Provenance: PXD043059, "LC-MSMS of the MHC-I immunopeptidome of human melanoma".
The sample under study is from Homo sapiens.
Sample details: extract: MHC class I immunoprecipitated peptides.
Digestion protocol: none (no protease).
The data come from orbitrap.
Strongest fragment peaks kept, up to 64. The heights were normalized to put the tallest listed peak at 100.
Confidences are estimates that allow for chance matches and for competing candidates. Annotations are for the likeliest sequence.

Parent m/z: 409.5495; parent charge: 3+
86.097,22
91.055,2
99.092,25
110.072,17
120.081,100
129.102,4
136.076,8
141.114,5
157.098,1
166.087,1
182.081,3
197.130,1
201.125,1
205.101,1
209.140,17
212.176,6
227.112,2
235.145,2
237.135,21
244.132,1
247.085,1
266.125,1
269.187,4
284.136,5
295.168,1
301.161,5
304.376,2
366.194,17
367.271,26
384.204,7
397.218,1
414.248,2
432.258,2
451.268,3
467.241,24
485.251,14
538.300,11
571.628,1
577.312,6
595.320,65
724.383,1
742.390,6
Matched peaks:
182.081: y(1)
295.168: y(2)
451.268: y(3)
538.300: y(4)
595.320: y(5)
742.390: y(6)
237.135: b(2)
384.204: b(3)
485.251: b(4)
577.312: y(5)-H2O
724.383: y(6)-H2O
366.194: b(3)-H2O
467.241: b(4)-H2O
209.140: a(2)
301.161: internal-GSR
414.248: internal-GSRL
86.097: immonium L/I
110.072: immonium H
120.081: immonium F
136.076: immonium Y
Interpretation: HVFTFGSRLY 0.99
Modifications: none
Monoisotopic mass: 1225.6244 Da